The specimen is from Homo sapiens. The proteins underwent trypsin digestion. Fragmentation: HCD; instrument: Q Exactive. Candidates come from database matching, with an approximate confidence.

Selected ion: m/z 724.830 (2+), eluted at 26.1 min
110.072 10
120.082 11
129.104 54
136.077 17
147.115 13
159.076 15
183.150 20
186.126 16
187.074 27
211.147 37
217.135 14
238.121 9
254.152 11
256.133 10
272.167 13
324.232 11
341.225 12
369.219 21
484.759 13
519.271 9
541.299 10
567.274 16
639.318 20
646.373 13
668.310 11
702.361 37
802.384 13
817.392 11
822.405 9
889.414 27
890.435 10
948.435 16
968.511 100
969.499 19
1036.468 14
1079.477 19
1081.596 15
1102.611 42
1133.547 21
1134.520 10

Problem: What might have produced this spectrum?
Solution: GEEPFSYGYGGTGK, probability 99%

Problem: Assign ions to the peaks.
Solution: 147.115 is y1, 639.318 is y7, 802.384 is y8, 889.414 is y9, 1133.547 is y11, 567.274 is y11^2, 187.074 is b2, 129.104 is y1-18, 186.126 is y2-18, 159.076 is a2, 120.082 is imm. F, 136.077 is imm. Y

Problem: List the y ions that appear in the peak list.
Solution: y1, y7, y8, y9 and y11.